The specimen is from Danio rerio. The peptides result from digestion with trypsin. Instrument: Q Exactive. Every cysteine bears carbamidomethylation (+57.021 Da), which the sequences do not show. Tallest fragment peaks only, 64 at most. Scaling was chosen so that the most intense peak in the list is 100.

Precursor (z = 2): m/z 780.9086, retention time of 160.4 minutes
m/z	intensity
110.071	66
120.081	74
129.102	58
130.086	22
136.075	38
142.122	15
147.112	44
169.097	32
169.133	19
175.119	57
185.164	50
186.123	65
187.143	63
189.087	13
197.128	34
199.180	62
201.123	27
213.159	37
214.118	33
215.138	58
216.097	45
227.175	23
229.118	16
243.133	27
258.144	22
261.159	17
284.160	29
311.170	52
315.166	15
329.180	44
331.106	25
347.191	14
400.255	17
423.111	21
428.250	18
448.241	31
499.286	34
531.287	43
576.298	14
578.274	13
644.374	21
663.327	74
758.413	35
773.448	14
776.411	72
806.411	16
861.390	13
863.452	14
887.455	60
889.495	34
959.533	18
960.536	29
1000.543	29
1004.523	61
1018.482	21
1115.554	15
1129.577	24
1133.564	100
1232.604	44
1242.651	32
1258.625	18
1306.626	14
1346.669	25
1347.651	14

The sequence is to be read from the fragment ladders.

Given a precursor m/z of 780.9086 and a charge of 2+, the neutral mass equals 1559.803 Da.

With water plus a proton (19.018) as the starting point, the y ladder from the C-terminus reads:
y1 147.112: +128.094 = K
y3 347.191: +200.079 = a mass that would fit A + E
y4 448.241: +101.050 = T
y5 576.298: +128.057 = Q
y6 663.327: +87.029 = S
y7 776.411: +113.084 = L/I
y8 889.495: +113.084 = L/I
y9 1004.523: +115.028 = D
y10 1133.564: +129.041 = E
y12 1346.669: +213.105 = a mass that would fit G + R, or N + V
Remainder from the last y ion to MH+: 214.14 = a mass that would fit L/I + T

b-ion series, N-terminus onward, starting at 1.007 (a proton):
b2 215.138: +214.131 = a mass that would fit L/I + T
b3 329.180: +114.042 = N
b4 428.250: +99.070 = V

So far the sequence reads <gap 214.131>NVEDLLSQT<gap 200.079>K, with masses in place of the unread parts. Mass does not tell L from I, so L stands for either.

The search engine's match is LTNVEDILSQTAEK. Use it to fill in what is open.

- LT: calculated 214.132, observed 214.131
- AE: calculated 200.080, observed 200.079
Whole peptide: calculated 1559.804 Da, measured 1559.803.

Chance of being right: 99%
What each peak is: {"y1-H2O": 129.102, "y1-NH3": 130.086, "y1": 147.112, "a2": 187.143, "b2-H2O": 197.128, "b2": 215.138, "y2-H2O": 258.144, "b3-H2O": 311.170, "int TNV": 315.166, "b3": 329.180, "y3": 347.191, "a4": 400.255, "b4": 428.250, "y4": 448.241, "y5": 576.298, "y6": 663.327, "y7": 776.411, "y8": 889.495, "y9": 1004.523, "y10-H2O": 1115.554, "y10": 1133.564, "y12": 1346.669}